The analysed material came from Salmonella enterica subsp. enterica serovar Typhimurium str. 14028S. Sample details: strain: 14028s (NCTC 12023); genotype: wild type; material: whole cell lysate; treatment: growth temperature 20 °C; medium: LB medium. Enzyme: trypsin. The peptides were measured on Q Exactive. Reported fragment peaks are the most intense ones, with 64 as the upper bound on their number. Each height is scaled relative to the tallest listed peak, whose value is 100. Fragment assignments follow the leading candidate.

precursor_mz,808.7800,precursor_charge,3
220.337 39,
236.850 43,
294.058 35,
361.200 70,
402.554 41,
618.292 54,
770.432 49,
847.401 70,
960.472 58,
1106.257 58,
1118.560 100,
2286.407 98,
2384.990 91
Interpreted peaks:
y2: 361.20
y5: 618.29
y7: 847.40
y8: 960.47
y10: 1118.56
Suggested sequence: APAVLATGVGSIAVVSAITQAADWR
Assignment confidence: tentative, 60%
Neutral mass: 2423.318 Da